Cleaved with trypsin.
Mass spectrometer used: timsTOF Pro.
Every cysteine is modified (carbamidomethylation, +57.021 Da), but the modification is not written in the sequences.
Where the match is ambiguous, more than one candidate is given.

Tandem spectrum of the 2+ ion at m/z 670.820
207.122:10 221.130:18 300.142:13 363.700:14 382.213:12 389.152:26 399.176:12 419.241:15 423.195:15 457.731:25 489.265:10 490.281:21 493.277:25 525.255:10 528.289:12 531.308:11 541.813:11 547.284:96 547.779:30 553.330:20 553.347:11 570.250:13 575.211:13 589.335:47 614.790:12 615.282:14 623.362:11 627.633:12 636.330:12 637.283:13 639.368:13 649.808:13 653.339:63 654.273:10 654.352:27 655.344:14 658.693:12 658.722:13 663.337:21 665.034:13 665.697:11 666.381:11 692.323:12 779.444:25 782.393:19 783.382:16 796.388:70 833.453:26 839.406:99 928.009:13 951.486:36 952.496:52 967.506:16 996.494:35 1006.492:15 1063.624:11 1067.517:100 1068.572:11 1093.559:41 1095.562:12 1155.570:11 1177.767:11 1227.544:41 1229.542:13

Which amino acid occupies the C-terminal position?
That is arginine (R).

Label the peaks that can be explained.
mz,ion
419.241,y3+ +FPR
490.281,y4+ +A
653.339,y5+ +Y
782.393,y6+ +E
839.406,y7+ +G
952.496,y8+ +L
1067.517,y9+ +D
1227.544,y10+ +C
389.152,b3+ +ICD
525.255,y9-H2O++

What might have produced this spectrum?
ICDLGEYAFPR
ID confidence: almost certain

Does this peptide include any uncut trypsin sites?
No, none.